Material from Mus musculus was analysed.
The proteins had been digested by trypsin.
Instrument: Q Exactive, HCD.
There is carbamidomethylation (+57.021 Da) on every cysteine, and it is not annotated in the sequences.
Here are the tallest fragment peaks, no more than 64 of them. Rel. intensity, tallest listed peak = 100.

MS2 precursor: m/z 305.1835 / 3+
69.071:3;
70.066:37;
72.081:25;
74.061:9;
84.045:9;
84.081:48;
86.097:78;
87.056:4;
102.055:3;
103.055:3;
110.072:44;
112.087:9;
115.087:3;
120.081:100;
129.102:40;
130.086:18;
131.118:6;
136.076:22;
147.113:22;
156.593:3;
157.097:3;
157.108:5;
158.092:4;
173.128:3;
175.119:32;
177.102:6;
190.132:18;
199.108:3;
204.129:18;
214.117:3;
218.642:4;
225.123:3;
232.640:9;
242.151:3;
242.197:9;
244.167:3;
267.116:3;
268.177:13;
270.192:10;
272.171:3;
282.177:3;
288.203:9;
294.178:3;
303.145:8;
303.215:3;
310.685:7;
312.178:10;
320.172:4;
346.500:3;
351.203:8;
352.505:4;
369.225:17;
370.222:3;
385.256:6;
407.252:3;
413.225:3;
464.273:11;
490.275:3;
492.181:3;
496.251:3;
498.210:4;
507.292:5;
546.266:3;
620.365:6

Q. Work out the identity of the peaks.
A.
147.113,y1
74.061,y1^2
294.178,y2
351.203,y3
507.292,y5
270.192,b2
407.252,b3
204.129,b3^2
464.273,b4
232.640,b4^2
282.177,b5^2
620.365,b6
310.685,b6^2
129.102,y1-18
130.086,y1-17
242.197,a2
157.097,int. GV
214.117,int. GVG
72.081,Imm-V
84.081,Imm-K-17
86.097,Imm-L/I
110.072,Imm-H
112.087,Imm-R-17
120.081,Imm-F

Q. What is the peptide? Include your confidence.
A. RIHGVGFK
ID confidence: 0.99

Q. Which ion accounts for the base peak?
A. What appears at m/z 120.081 is Imm-F, namely the immonium ion of phenylalanine.

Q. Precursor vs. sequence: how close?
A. Calc. m/z 305.1837, error -0.8 ppm.

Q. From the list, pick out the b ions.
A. b2, b3, b4, b5 and b6.

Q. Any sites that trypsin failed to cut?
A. Missed cleavages: 1; C-terminal to R1.